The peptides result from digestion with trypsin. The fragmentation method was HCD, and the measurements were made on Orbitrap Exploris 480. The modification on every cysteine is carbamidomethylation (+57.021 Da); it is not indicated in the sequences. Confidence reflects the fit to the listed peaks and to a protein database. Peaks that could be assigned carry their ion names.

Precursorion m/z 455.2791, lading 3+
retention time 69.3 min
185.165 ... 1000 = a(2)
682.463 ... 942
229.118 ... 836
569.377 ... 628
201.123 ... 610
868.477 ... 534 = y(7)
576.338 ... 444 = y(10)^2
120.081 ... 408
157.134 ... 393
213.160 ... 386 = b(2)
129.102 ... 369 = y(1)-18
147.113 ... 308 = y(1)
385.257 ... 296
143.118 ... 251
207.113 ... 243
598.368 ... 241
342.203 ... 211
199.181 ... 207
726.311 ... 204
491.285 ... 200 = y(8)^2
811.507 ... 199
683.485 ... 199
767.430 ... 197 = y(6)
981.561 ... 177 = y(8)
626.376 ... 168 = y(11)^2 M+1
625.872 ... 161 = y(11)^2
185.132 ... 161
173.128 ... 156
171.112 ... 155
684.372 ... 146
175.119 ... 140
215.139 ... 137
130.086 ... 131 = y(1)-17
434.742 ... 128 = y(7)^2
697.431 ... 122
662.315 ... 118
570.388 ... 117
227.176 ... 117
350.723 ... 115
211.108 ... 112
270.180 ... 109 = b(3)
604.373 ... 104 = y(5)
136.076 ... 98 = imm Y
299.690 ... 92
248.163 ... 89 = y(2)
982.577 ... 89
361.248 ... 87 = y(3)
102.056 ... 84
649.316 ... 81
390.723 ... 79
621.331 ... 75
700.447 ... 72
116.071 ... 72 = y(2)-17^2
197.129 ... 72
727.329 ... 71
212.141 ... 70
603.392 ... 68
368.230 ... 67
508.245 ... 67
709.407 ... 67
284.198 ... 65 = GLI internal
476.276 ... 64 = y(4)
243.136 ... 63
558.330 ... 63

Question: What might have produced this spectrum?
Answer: LVGLITYKDITK [0.99]